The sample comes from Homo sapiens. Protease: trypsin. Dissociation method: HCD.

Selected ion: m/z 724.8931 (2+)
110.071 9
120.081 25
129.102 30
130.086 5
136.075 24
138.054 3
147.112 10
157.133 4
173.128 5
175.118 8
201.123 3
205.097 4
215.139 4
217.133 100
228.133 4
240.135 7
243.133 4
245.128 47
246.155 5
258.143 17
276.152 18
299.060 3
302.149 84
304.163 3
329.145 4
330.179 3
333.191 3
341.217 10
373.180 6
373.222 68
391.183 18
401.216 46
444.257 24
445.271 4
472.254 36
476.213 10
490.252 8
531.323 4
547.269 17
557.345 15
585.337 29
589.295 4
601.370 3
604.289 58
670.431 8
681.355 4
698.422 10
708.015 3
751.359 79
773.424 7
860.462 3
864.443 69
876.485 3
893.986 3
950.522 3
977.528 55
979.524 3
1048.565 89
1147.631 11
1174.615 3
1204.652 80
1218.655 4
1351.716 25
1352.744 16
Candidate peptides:
1. PFGVALLFGGVDEK, almost certain
Mods: none
Elemental formula: C69H105N15O19
Intensity explained: 87%
Cleavages seen: 13 of 13
Protein: Proteasome subunit alpha type-5 (PSMA5, P28066)
Species: Homo sapiens
Precursor neutral mass: 1447.772 Da
Peaks accounted for:
217.133: a2
1048.565: y10
302.149: b3
1204.652: y12
751.359: y7
864.443: y8
373.222: a4
604.289: y6
977.528: y9
245.128: b2
401.216: b4
472.254: b5
129.102: y1-H2O
585.337: b6
1351.716: y13
120.081: imm. F
444.257: a5
276.152: y2
391.183: y3
258.143: y2-H2O
547.269: y5
557.345: a6
1147.631: y11
341.217: GVAL internal
147.112: y1
698.422: b7
490.252: y4
670.431: a7
130.086: y1-NH3
205.097: FG internal
228.133: GVA internal
329.145: GGVD internal
304.163: FGV internal